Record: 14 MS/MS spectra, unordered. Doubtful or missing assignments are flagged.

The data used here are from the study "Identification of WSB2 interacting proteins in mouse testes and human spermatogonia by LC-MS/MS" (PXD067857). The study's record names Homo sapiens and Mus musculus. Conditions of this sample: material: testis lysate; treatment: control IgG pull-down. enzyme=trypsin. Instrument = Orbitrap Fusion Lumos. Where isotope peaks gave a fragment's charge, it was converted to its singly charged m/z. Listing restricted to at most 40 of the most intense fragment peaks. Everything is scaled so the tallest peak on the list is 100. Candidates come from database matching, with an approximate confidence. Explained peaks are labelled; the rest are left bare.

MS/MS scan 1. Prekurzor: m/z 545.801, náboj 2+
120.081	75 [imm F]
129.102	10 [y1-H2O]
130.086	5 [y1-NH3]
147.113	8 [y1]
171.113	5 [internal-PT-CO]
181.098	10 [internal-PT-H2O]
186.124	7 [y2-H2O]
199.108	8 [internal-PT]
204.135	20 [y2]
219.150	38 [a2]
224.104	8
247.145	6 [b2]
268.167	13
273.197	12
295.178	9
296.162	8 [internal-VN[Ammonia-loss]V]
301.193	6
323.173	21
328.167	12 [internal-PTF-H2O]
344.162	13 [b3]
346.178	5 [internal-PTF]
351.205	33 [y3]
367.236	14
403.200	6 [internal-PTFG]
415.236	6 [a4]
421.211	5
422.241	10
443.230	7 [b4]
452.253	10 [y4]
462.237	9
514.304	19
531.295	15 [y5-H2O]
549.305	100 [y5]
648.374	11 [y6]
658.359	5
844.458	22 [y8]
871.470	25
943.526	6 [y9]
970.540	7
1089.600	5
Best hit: FVN[Ammonia-loss]VVPTFGK
Confidence in the match: moderate

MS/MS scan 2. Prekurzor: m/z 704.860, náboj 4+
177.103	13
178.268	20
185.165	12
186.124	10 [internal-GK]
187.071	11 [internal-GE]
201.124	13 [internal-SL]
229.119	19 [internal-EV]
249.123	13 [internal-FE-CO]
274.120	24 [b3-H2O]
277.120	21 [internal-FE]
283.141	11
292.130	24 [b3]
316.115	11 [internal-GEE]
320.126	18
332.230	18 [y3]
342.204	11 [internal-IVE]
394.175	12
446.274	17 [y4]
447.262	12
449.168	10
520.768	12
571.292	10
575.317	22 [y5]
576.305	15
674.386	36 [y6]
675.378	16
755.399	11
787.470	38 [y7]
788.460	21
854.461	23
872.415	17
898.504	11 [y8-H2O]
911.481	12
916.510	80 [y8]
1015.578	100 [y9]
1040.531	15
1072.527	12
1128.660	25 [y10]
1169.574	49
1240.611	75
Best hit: SGFEPASLK[Formyl]EEVGEEAIVELVENGKK
Confidence in the match: very weak
Could also be: [Formyl]-SGFEPASLKEEVGEEAIVELVENGKK, very weak

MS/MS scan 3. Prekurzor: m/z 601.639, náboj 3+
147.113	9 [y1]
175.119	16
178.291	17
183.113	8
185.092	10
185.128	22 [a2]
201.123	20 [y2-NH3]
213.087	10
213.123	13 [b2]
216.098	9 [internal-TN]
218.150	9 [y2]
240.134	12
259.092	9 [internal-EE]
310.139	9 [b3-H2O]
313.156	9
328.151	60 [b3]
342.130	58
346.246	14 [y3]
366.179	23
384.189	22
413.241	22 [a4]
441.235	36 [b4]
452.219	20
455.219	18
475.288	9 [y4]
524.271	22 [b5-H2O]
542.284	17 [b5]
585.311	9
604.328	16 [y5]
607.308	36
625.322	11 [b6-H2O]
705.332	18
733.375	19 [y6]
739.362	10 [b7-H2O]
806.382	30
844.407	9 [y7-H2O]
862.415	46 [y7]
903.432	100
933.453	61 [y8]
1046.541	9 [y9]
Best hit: [Delta:H(2)C(2)]-VSDLTTNLAEEEEKAK
Confidence in the match: strong
Bond coverage: 13 of 15; Source protein: Myosin-11 (Myh11, O08638); Protein positions: 1008-1023; Species: Mus musculus; Order not fixed by the main ion series: V1-S2, T6-N7

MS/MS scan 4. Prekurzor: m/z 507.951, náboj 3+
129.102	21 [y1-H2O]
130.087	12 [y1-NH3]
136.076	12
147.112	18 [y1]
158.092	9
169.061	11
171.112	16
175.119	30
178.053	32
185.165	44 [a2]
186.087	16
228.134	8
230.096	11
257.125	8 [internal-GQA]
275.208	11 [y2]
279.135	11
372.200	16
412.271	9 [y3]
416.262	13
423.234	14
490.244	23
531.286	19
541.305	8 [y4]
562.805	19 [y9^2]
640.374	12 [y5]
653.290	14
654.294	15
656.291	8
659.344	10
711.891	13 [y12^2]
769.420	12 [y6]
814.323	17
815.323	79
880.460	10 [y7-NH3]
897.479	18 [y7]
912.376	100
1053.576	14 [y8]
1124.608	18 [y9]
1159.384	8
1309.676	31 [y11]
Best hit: VLGQAK[Formyl]QEVEHKK
Confidence in the match: strong
Chemical formula: C66H112N20O21; Bond coverage: 11 of 12; Order not fixed by the main ion series: G3-Q4

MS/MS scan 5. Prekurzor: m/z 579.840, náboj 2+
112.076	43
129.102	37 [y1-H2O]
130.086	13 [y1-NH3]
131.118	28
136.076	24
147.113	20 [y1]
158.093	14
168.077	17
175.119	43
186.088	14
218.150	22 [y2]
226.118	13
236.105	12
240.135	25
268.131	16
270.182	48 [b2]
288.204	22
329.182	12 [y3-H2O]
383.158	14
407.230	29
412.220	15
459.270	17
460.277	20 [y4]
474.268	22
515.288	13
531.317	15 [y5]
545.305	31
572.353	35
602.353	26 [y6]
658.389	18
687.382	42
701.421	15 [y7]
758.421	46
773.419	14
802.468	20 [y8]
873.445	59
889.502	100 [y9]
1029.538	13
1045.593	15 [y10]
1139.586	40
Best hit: LK[Formyl]STVAALEAK
Confidence in the match: strong
Chemical formula: C51H91N13O17; Bond coverage: 9 of 10; Source protein: Myosin-11 (Myh11, O08638); Protein positions: 1812-1822; Species: Mus musculus; Order not fixed by the main ion series: L8-E9

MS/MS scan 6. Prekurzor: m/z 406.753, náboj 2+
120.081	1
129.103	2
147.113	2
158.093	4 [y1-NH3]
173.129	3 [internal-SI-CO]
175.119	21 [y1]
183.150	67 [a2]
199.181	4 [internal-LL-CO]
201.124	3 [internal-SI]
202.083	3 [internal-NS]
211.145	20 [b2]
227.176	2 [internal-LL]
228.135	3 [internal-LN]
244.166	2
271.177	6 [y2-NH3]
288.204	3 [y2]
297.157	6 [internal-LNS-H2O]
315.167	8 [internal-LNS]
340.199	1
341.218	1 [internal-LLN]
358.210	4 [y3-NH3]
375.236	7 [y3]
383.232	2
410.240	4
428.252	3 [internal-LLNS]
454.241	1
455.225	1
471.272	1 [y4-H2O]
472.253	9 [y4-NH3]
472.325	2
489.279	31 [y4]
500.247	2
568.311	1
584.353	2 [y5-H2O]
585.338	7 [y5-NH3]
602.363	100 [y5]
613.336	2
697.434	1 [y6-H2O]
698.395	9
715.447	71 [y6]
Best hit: PLLNSIR
Confidence in the match: very strong
Chemical formula: C36H65N11O10; Bond coverage: 6 of 6; Order not fixed by the main ion series: none

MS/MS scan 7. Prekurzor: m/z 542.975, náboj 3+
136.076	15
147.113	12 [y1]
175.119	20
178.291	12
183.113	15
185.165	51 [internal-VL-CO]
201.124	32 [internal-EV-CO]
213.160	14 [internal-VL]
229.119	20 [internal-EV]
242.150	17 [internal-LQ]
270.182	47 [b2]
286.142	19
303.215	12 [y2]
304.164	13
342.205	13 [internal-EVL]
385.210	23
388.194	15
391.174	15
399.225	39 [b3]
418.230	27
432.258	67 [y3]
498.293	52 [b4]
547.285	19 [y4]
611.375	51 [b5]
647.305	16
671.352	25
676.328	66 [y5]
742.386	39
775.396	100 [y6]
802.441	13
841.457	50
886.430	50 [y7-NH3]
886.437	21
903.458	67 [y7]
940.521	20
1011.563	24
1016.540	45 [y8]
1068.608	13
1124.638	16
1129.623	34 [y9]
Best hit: [Formyl]-LKEVLLQVEDERK
Confidence in the match: moderate
Could also be: LK[Formyl]EVLLQVEDERK, very weak
Source protein: Myosin-11 (Myh11, O08638); Protein positions: 1851-1863; Species: Mus musculus

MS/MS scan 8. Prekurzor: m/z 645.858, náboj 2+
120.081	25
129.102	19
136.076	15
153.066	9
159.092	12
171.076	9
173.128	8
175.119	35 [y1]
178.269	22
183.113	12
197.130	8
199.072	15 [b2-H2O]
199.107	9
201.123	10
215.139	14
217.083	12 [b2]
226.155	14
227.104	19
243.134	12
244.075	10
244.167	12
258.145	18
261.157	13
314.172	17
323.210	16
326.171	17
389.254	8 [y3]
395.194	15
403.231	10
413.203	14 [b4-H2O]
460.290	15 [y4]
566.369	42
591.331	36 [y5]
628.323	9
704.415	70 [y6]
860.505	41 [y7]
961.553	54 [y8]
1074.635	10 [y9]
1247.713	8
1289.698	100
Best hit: ESLTK[Formyl]LMATLR
Confidence in the match: strong
Chemical formula: C55H99N15O18S; Bond coverage: 8 of 10; Order not fixed by the main ion series: E1-S2, T9-L10

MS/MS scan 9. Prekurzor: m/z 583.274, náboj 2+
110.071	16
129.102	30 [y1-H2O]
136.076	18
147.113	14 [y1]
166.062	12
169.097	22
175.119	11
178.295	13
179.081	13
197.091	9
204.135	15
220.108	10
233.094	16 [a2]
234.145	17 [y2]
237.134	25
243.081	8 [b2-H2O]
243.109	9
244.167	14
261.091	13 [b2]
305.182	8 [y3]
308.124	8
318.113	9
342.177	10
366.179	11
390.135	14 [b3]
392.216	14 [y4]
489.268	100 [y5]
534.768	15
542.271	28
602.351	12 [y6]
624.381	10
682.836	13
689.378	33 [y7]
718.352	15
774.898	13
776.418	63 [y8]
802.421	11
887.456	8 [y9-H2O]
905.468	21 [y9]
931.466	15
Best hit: [Formyl]-MTESSLPSASK
Confidence in the match: moderate
Could also be: MT[Formyl]ESSLPSASK, very weak

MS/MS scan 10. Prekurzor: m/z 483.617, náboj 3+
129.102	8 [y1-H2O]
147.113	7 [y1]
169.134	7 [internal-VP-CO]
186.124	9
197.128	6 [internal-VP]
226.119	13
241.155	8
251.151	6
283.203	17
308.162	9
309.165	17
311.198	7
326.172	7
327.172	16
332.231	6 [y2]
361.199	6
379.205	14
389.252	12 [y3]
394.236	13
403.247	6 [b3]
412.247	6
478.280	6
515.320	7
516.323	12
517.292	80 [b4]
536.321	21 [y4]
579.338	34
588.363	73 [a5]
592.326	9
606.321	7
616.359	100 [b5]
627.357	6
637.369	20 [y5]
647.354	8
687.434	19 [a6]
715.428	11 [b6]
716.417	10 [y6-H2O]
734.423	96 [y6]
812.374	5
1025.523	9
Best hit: RFVNVVPTFGK[Carbamidomethyl]K
Confidence in the match: strong
Chemical formula: C68H109N19O16; Bond coverage: 9 of 11; Order not fixed by the main ion series: R1-V3

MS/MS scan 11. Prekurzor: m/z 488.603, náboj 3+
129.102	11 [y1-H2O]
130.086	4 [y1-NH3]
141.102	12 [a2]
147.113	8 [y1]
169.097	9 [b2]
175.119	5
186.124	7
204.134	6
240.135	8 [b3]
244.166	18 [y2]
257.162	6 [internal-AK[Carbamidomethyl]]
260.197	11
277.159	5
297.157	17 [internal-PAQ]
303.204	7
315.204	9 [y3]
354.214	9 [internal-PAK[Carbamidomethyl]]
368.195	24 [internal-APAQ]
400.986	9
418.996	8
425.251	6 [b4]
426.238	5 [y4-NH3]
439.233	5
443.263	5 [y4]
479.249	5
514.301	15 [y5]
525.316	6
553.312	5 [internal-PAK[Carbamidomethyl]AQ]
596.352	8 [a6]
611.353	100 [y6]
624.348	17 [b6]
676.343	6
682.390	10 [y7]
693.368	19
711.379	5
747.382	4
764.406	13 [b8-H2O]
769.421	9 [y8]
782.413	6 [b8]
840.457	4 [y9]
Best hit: APAK[Carbamidomethyl]AQASAPAQAPK
Confidence in the match: moderate

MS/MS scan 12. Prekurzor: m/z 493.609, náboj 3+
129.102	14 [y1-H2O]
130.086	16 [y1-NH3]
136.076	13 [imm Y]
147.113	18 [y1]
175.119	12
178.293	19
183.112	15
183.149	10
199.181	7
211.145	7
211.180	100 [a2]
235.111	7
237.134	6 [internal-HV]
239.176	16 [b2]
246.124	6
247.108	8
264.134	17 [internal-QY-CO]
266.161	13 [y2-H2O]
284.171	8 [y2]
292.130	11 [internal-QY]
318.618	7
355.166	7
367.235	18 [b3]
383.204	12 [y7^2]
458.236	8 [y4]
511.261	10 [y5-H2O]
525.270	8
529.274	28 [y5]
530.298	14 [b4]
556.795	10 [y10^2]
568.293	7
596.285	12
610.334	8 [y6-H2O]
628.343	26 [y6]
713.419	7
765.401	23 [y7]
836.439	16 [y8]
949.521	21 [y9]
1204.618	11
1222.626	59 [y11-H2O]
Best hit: [Delta:H(2)C(2)]-VIQYLAHVASSHK
Confidence in the match: strong
Bond coverage: 10 of 12; Order not fixed by the main ion series: V1-I2

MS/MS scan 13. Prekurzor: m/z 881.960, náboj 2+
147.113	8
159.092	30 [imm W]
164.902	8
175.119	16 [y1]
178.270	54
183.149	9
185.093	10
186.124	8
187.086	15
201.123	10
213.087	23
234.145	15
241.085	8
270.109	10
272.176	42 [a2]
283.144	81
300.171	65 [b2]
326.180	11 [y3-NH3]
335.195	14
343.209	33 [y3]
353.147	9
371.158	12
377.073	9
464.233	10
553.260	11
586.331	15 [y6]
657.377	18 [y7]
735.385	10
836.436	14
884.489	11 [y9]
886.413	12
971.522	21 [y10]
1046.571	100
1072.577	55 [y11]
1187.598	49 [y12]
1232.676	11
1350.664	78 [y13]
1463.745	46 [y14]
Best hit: LWIYS[Formyl]TSNLASGVPAR
Confidence in the match: strong
Chemical formula: C80H123N21O24; Bond coverage: 10 of 15; Order not fixed by the main ion series: L1-W2, N8-L9, S11-V13, P14-A15

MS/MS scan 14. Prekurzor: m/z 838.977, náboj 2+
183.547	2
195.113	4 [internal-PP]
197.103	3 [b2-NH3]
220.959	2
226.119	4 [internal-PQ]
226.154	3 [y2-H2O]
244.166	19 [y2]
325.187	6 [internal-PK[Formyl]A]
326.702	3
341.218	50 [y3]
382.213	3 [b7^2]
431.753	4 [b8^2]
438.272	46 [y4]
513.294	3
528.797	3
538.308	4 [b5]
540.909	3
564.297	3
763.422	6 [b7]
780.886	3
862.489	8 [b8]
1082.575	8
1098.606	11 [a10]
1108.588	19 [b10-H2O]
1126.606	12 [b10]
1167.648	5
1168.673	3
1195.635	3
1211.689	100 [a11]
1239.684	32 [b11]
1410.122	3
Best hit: GRPK[Formyl]APQVYTIPPPK
Confidence in the match: strong
Chemical formula: C78H125N21O20; Bond coverage: 7 of 14; Order not fixed by the main ion series: G1-A5, P6-Q7, Y9-T10, P14-K15